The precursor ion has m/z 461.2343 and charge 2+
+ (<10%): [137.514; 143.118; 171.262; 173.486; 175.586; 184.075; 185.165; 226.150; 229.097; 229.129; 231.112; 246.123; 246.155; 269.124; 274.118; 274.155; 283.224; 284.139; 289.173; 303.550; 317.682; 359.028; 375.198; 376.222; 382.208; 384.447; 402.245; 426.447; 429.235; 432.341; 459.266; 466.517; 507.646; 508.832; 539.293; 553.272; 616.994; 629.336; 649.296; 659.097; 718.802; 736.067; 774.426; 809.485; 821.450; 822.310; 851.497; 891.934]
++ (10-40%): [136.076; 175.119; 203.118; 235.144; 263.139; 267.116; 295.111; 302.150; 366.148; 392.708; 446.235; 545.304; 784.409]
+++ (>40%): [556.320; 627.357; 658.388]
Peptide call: M(+15.99)FAPGNLR (confidence 99%)
Modified residues: oxidation on M1 | Chemical formula: C40H64N12O11S | Monoisotopic mass: 920.4538 Da | Precursor error: +0.2 ppm | Intensity explained: 46% | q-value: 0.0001 | Precursor neutral mass: 920.454 Da | Residues whose order the peaks leave open: N6-L7
Matched peaks:
175.12: y1
402.25: y3
459.27: y4
556.32: y5
627.36: y6
774.43: y7
295.11: b2
366.15: b3
539.29: y5-NH3
231.11: b2-CH4SO
302.15: b3-CH4SO
267.12: a2
429.24: prec-CH4SO++
269.12: internal PGN
382.21: internal PGNL

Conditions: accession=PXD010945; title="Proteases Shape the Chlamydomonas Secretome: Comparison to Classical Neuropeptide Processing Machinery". Organism of origin: Chlamydomonas reinhardtii. The digest was prepared with trypsin. Instrument of acquisition: Orbitrap Fusion.